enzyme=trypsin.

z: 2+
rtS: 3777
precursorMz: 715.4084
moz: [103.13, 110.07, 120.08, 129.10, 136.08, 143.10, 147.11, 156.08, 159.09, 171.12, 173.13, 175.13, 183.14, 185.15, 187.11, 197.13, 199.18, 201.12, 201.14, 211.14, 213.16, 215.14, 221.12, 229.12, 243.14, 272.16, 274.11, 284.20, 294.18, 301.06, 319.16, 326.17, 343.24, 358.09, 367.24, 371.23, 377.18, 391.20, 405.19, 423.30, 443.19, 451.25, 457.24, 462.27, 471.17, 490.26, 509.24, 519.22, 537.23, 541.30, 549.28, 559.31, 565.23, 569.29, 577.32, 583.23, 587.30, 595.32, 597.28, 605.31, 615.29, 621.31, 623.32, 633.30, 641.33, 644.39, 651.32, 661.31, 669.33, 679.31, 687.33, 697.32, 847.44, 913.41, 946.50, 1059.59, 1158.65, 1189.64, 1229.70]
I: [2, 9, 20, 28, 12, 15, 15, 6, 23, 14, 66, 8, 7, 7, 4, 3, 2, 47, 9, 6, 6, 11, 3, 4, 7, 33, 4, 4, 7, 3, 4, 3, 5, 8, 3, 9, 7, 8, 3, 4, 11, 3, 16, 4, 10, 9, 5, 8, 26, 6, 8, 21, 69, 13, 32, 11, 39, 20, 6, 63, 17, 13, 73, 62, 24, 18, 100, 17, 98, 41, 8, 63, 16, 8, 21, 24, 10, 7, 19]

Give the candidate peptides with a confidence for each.
TVAVLVNYIYFK (almost certain, 99%)

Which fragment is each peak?
147.11: y1 +K; 294.18: y2 +F; 457.24: y3 +Y; 847.44: y6 +NYI; 946.50: y7 +V; 1059.59: y8 +L; 1158.65: y9 +V; 1229.70: y10 +A; 201.12: b2 +TV; 272.16: b3 +A; 371.23: b4 +V; 129.10: y1-H2O; 173.13: a2; 343.24: a4; 284.20: int. AVL; 377.18: int. VNY; 391.20: int. NYI; 120.08: F immonium; 136.08: Y immonium

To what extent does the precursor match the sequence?
The theoretical value, m/z 715.4081, yields a relative error of +0.4 ppm.

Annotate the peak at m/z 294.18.
Peak m/z 294.18 -> y2: the last 2 residues (FK), charge 1+.

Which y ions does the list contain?
y1, y2, y3, y6, y7, y8, y9 and y10.